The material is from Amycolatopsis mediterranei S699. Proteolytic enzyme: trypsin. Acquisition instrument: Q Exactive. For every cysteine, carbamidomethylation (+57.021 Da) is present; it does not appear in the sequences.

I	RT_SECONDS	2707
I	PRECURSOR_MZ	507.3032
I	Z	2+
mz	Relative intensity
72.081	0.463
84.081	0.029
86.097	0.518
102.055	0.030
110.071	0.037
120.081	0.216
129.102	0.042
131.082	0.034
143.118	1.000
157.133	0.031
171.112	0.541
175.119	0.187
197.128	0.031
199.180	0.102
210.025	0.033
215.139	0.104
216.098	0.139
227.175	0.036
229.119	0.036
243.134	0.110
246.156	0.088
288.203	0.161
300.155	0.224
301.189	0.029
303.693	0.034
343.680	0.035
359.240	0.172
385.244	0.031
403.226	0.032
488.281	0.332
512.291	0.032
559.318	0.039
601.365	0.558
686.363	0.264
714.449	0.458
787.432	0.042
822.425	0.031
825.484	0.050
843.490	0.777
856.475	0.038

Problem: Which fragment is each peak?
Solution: 175.119 y(1), 246.156 y(2), 359.240 y(3), 488.281 y(4), 601.365 y(5), 301.189 y(5)^2, 714.449 y(6), 843.490 y(7), 171.112 b(2), 300.155 b(3), 825.484 y(7)-18, 143.118 a(2), 199.180 internal LL-28, 215.139 internal EL-28, 227.175 internal LL, 229.119 internal VE, 243.134 internal EL, 72.081 V immonium, 86.097 L/I immonium, 102.055 E immonium

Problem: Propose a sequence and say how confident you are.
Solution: AVELLELAR (high, 99%)

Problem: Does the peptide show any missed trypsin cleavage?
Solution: Count: 0.